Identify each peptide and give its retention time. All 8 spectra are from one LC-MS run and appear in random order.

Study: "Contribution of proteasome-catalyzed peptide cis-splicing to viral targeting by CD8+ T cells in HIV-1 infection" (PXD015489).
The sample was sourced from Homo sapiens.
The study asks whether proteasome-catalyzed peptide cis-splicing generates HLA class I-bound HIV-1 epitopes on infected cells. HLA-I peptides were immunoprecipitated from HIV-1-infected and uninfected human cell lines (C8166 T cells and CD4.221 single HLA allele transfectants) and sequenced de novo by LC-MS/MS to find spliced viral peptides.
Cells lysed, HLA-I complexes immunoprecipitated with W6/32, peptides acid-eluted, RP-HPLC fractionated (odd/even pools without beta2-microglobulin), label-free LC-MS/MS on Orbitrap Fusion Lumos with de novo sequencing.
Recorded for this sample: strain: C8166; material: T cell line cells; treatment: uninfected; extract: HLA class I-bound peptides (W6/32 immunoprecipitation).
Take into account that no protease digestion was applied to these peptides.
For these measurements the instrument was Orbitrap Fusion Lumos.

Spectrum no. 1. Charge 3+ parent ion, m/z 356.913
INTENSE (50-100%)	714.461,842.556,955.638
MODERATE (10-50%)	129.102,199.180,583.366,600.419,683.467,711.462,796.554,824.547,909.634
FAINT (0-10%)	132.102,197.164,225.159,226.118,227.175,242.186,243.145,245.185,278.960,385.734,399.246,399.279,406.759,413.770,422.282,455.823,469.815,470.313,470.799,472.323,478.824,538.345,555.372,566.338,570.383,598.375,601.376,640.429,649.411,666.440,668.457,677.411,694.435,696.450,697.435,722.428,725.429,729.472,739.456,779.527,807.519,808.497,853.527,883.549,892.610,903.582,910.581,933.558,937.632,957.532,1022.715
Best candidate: ILKNKRAIL
Estimated confidence: 99%
What each peak is:
132.10: y(1)
199.18: a(2)
227.18: b(2)
242.19: LK internal
243.15: KN internal
245.19: y(2)
399.25: NKR internal
469.82: y(8)-17^2
472.32: y(4)
600.42: y(5)
697.44: y(6)-17
714.46: y(6)
796.55: a(7)
807.52: b(7)-17
824.55: b(7)
842.56: y(7)
909.63: a(8)
937.63: b(8)
955.64: y(8)
RT (min): 27.2

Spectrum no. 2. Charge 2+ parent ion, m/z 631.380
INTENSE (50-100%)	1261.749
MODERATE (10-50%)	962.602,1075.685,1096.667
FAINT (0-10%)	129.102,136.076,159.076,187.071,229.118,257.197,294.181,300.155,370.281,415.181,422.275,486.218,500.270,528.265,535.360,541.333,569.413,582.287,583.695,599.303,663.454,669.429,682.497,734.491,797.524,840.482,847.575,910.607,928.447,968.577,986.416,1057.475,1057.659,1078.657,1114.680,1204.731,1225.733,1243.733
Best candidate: GEIDLAKLKKF
Estimated confidence: 99%
What each peak is:
159.08: a(2)
187.07: b(2)
229.12: ID internal
257.20: KK internal
294.18: y(2)
300.16: b(3)
370.28: KLK internal
415.18: b(4)
422.28: y(3)
500.27: a(5)
528.27: b(5)
535.36: y(4)
599.30: b(6)
663.45: y(5)
734.49: y(6)
840.48: b(8)
847.58: y(7)
962.60: y(8)
968.58: b(9)
1075.69: y(9)
1078.66: b(10)-18
1096.67: b(10)
1204.73: y(10)
1261.75: precursor
RT (min): 43.5

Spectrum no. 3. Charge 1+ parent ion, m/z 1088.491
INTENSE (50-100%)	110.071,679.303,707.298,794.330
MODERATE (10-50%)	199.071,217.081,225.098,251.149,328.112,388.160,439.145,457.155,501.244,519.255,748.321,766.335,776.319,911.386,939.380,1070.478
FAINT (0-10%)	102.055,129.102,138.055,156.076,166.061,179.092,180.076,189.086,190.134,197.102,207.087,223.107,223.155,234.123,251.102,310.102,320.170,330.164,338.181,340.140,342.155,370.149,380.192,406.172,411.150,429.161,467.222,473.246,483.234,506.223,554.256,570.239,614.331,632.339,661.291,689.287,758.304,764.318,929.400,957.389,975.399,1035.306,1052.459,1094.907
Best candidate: [-17.0265]-QESELHSYL
Estimated confidence: 99%
What each peak is:
102.06: E immonium
110.07: H immonium
189.09: ES-28 internal
197.10: HS-28 internal
199.07: ES-18 internal
207.09: HS-18 internal
217.08: ES internal
223.11: SY-28 internal
223.16: LH-28 internal
225.10: HS internal
251.10: SY internal
251.15: LH internal
320.17: LHS-18 internal
328.11: b(3)
330.16: SEL internal
338.18: LHS internal
370.15: HSY-18 internal
380.19: ELH internal
388.16: HSY internal
429.16: a(4)
439.15: b(4)-18
457.16: b(4)
467.22: SELH internal
501.24: y(4)-18
519.26: y(4)
570.24: b(5)
614.33: y(5)-18
632.34: y(5)
679.30: a(6)
689.29: b(6)-18
707.30: b(6)
766.34: a(7)
776.32: b(7)-18
794.33: b(7)
929.40: a(8)
939.38: b(8)-18
957.39: b(8)
1070.48: precursor-18
RT (min): 62.1

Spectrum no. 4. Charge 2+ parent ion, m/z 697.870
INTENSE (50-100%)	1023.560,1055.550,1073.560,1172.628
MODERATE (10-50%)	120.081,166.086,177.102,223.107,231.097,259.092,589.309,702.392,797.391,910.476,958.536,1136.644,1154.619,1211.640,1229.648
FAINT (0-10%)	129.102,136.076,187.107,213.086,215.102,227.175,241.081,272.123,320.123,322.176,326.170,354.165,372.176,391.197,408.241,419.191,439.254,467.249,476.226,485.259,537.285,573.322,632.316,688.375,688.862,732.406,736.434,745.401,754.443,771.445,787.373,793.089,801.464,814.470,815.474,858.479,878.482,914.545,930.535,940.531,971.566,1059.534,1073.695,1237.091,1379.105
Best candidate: EEILLRGFDVGF
Estimated confidence: 99%
What each peak is:
120.08: F immonium
166.09: y(1)
187.11: DV-28 internal
215.10: DV internal
223.11: y(2)
227.18: IL internal
231.10: a(2)
241.08: b(2)-18
259.09: b(2)
272.12: DVG internal
320.12: GFD internal
322.18: y(3)
354.17: b(3)-18
372.18: b(3)
419.19: y(4)-18
467.25: b(4)-18
476.23: RGFD internal
485.26: b(4)
537.29: b(9)^2
688.86: precursor-18^2
736.43: b(6)-18
754.44: b(6)
797.39: y(7)
910.48: y(8)
930.54: a(8)
940.53: b(8)-18
958.54: b(8)
1023.56: y(9)
1055.55: b(9)-18
1073.56: b(9)
1136.64: y(10)
1154.62: b(10)-18
1172.63: b(10)
1211.64: b(11)-18
1229.65: b(11)
RT (min): 83.4

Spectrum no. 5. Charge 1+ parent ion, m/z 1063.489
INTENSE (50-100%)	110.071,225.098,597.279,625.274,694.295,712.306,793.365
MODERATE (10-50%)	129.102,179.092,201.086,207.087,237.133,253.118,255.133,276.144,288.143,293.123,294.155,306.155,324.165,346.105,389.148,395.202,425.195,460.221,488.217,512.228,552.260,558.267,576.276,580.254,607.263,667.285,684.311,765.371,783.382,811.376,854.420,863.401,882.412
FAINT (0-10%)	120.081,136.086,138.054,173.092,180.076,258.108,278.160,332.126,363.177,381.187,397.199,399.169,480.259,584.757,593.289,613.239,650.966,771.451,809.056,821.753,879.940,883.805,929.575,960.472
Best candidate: AEMGVHSVAY
Estimated confidence: 99%
What each peak is:
110.07: H immonium
173.09: a(2)
201.09: b(2)
207.09: HS-18 internal
225.10: HS internal
237.13: VH internal
253.12: y(2)
294.16: GVH internal
306.16: VHS-18 internal
324.17: VHS internal
332.13: b(3)
381.19: GVHS internal
389.15: b(4)
395.20: HSVA internal
425.20: MGVH internal
460.22: a(5)
488.22: b(5)
558.27: y(5)-18
576.28: y(5)
597.28: a(6)
607.26: b(6)-18
625.27: b(6)
684.31: a(7)
694.30: b(7)-18
712.31: b(7)
783.38: a(8)
793.37: b(8)-18
811.38: b(8)
854.42: a(9)
863.40: y(8)
882.41: b(9)
RT (min): 36.4

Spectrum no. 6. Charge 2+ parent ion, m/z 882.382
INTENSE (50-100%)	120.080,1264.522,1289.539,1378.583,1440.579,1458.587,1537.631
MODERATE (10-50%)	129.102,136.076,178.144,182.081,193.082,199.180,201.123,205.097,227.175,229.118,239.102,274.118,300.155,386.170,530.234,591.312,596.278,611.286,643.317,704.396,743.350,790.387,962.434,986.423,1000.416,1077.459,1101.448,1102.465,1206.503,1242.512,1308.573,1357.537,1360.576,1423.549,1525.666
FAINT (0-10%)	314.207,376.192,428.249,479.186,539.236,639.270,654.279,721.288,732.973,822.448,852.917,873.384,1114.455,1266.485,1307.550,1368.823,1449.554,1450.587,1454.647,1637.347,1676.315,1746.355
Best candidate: YTHQLFGDDETAFGY
Estimated confidence: 99%
What each peak is:
120.08: F immonium
136.08: Y immonium
182.08: y(1)
239.10: y(2)
386.17: y(3)
530.23: b(4)
539.24: b(9)^2
643.32: b(5)
654.28: b(11)^2
790.39: b(6)
962.43: b(8)
1077.46: b(9)
1206.50: b(10)
1289.54: b(11)-18
1307.55: b(11)
1360.58: b(12)-18
1378.58: b(12)
1525.67: b(13)
RT (min): 65.5

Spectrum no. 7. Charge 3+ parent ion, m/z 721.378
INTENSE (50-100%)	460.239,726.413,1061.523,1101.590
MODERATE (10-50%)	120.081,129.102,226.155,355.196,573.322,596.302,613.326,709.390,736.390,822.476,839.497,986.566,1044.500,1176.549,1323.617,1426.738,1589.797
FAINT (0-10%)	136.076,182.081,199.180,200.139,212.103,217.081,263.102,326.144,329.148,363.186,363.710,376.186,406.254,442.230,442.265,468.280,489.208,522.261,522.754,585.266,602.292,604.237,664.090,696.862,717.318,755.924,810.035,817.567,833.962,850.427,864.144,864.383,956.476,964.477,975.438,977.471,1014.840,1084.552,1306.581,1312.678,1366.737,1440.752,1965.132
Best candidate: AKIEGNLIFDPNNYLPKES
Estimated confidence: 98%
What each peak is:
120.08: F immonium
136.08: Y immonium
200.14: b(2)
212.10: PN internal
217.08: y(2)-18
226.16: PK internal
263.10: FD internal
326.14: PNN internal
355.20: b(7)-17^2
363.19: y(3)
363.71: b(7)^2
376.19: IFD internal
442.23: y(4)-18
442.27: b(4)
460.24: y(4)
468.28: LPKE internal
489.21: PNNY internal
522.26: y(9)-18^2
522.75: y(9)-17^2
573.32: y(5)
596.30: b(6)-17
602.29: PNNYL internal
613.33: b(6)
709.39: b(7)-17
726.41: b(7)
736.39: y(6)
822.48: b(8)-17
839.50: b(8)
850.43: y(7)
964.48: y(8)
986.57: b(9)
1044.50: y(9)-17
1061.52: y(9)
1101.59: b(10)
1176.55: y(10)
1306.58: y(11)-17
1312.68: b(12)
1323.62: y(11)
1426.74: b(13)
1589.80: b(14)
RT (min): 66.9

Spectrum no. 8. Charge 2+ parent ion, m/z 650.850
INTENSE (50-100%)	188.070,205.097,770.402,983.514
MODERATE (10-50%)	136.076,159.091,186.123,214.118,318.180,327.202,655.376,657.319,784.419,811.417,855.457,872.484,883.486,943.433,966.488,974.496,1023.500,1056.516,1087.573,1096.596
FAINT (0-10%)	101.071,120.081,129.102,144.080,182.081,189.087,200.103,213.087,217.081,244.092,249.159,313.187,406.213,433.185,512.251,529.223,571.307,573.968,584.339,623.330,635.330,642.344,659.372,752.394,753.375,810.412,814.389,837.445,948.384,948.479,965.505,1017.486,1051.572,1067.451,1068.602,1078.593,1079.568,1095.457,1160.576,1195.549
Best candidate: NVIKEAEAQLW
Estimated confidence: 99%
What each peak is:
101.07: Q immonium
159.09: W immonium
186.12: a(2)
200.10: AQ internal
205.10: y(1)
214.12: b(2)
313.19: AQL internal
318.18: y(2)
327.20: b(3)
584.34: b(5)
655.38: b(6)
784.42: b(7)
837.45: b(8)-18
855.46: b(8)
965.51: b(9)-18
966.49: b(9)-17
974.50: y(8)
983.51: b(9)
1068.60: a(10)
1078.59: b(10)-18
1079.57: b(10)-17
1087.57: y(9)
1096.60: b(10)
RT (min): 63.2